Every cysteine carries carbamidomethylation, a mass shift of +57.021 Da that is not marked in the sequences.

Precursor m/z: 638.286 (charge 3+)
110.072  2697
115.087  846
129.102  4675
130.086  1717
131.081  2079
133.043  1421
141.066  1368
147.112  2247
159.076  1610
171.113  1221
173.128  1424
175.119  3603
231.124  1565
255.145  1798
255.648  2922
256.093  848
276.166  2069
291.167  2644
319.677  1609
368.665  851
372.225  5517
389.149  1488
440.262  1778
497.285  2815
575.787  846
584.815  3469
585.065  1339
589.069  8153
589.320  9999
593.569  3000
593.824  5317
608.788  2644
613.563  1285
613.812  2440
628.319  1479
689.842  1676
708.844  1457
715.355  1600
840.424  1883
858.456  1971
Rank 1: ASDTCLDVIGGRDT[Phospho]PGAK
Match confidence: 90%
Formula: C74H126N23O32PS
Monoisotopic mass: 1911.8398 Da
Intensity explained: 26%
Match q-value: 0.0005
Species: Homo sapiens
Observed mass: 1911.836 Da
Order taken from the database: A1-S2, D3-C5, L6-D7, V8-T14, P15-A17
Marked peaks:
372.225: y4
129.102: y1-H2O
147.112: y1
131.081: a2
840.424: y9-H3PO4
130.086: y1-NH3
689.842: y13^2+
159.076: b2
133.043: C(cam) immonium
141.066: b2-H2O
256.093: b3-H2O
575.787: y11^2+

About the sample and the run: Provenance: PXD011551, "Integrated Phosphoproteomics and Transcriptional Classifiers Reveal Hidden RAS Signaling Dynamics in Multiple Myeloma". Sample from Homo sapiens. Cells lysed in guanidine HCl, trypsin digested, desalted on C18, phosphopeptides enriched by Fe3+-IMAC; nanoLC 3.5 h gradient on C18, Q Exactive Plus, data-dependent HCD, label-free. Experimental condition: health: multiple myeloma; strain: AMO-1; extract: phosphopeptide enrichment (Fe3+-IMAC). Digestion: trypsin. Mass spectrometer Q Exactive Plus, fragmentation HCD.